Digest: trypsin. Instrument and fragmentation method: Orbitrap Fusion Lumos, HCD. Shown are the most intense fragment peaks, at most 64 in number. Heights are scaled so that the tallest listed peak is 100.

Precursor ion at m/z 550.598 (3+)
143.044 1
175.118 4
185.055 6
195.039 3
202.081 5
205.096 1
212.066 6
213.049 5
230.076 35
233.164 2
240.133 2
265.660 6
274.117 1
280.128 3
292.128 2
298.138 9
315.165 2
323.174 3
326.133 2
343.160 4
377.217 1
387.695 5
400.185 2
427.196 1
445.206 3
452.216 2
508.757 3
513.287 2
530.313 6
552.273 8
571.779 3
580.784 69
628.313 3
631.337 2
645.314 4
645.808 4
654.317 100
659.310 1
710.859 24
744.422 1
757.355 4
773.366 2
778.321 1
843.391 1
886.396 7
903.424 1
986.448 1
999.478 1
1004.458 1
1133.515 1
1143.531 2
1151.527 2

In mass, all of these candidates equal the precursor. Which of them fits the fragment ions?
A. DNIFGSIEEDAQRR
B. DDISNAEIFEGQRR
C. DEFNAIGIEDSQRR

Answer: A
Matches among the b and y ions: 14 for A, 2 for B and 1 for C.

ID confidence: high, 99%
Assignments: y1 +R 175.118; y4 +AQR 530.313; y4(2+) 265.660; y5(2+) +D 323.174; y6(2+) +E 387.695; y7 +E 903.424; y7(2+) 452.216; y8(2+) +I 508.757; y9(2+) +S 552.273; y10(2+) +G 580.784; y11(2+) +F 654.317; y12(2+) +I 710.859; b2 +DN 230.076; b3 +I 343.160; y4-17 513.287; y5-17 628.313; y6-17 757.355; y7-17 886.396; y8-17 999.478; y10-17 1143.531; y10-18(2+) 571.779; y11-18(2+) 645.314; y11-17(2+) 645.808; b2-18 212.066; b2-17 213.049; b3-17 326.133; a2 202.081; a3 315.165; internal-FG 205.096; internal-FGS-18 274.117; internal-FGS 292.128